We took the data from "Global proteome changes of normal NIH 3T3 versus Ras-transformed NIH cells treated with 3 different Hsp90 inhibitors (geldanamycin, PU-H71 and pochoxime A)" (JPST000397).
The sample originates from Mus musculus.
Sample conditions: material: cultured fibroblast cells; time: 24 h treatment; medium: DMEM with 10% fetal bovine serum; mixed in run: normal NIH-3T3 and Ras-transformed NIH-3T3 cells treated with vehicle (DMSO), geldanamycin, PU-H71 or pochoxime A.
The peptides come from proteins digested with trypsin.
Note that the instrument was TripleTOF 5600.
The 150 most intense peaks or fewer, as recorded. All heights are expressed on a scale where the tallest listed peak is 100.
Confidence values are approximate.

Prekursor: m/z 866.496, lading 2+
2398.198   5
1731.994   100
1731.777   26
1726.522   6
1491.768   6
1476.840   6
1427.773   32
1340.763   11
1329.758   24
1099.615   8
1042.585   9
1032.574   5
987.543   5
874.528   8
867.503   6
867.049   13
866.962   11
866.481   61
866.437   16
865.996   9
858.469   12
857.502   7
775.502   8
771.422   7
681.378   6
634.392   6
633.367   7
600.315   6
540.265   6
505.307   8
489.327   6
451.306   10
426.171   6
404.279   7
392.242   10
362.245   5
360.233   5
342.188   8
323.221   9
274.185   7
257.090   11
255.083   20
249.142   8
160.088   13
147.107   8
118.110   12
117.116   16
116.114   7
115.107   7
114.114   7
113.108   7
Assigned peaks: 274.185 (y2), 858.469 (y8), 1042.585 (y10), 1099.615 (y11), 1340.763 (y13), 392.242 (b1), 874.528 (b6), 1329.758 (b11), 857.502 (p-18(2+)), 1731.994 (p), 113.108 (tag reporter), 114.114 (tag reporter), 115.107 (tag reporter), 116.114 (tag reporter), 117.116 (tag reporter), 118.110 (tag reporter)
Sequence: [iTRAQ8plex]-SLQGLAGEIVGEVR, probability 0.90
PTMs: an iTRAQ 8-plex tag on the N-terminus
Monoisotopic mass: 1730.9834 Da
Bond coverage: 6 of 13
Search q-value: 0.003
Species: Mus musculus
Order not shown by the fragments: L2-Q3, L5-A6, G7-G11, V13-R14